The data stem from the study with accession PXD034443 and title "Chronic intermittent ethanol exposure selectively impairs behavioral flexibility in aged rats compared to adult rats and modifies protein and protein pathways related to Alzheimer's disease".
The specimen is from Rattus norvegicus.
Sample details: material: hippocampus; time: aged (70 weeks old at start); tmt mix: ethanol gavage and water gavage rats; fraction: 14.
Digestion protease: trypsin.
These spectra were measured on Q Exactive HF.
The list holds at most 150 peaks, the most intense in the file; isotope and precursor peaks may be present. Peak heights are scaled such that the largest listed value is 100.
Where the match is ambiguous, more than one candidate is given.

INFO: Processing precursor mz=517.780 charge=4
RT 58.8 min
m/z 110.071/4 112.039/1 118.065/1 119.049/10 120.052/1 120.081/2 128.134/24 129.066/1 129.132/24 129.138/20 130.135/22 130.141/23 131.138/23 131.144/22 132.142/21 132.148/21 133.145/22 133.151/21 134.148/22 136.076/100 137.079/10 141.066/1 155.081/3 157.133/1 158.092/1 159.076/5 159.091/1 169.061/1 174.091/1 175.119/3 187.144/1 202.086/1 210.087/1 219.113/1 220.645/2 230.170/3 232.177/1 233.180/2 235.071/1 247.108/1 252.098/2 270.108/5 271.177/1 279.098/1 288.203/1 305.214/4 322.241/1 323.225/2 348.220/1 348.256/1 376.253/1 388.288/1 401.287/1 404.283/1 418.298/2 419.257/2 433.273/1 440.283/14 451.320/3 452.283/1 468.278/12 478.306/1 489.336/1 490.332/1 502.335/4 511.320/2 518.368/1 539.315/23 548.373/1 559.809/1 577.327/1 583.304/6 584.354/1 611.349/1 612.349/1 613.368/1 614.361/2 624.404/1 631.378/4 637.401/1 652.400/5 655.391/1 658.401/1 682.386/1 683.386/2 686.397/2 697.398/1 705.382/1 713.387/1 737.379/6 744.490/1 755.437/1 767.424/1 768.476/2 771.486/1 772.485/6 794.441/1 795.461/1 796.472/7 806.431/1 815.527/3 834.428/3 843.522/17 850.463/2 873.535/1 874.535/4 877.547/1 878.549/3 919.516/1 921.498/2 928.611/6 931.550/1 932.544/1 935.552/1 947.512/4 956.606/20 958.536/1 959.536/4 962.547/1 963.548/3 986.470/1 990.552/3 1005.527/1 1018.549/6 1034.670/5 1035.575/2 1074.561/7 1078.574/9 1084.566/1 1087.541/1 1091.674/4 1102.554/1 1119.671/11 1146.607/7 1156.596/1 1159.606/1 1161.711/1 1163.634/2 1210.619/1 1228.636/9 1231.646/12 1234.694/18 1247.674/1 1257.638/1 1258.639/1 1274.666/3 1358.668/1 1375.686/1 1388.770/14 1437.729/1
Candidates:
1. [TMTpro]-DREELAQQYETILR, firm, 99%
Molecular formula: C83[13C]7H147N23[15N]2O30; Matched intensity: 56%; Bond coverage: 11 of 13; Order not fixed by the main ion series: D1-E3
Identified fragments: 128.134 [tag reporter], 129.132 [tag reporter], 129.138 [tag reporter], 130.135 [tag reporter], 130.141 [tag reporter], 131.138 [tag reporter], 131.144 [tag reporter], 132.142 [tag reporter], 132.148 [tag reporter], 133.145 [tag reporter], 133.151 [tag reporter], 134.148 [tag reporter], 136.076 [immonium Y], 137.079 [immonium Y isotope], 158.092 [y1-NH3+], 175.119 [y1+], 271.177 [y2-NH3+], 288.203 [y2+], 305.214 [intact tag], 401.287 [y3+], 502.335 [y4+], 613.368 [y5-H2O+], 631.378 [y5+], 705.382 [b3+], 794.441 [y6+], 806.431 [a4+], 834.428 [b4+], 919.516 [a5+], 947.512 [b5+], 990.552 [a6+], 1018.549 [b6+], 1146.607 [b7+], 1257.638 [b8-NH3+], 1258.639 [b8-NH3+ isotope], 1274.666 [b8+], 1437.729 [b9+]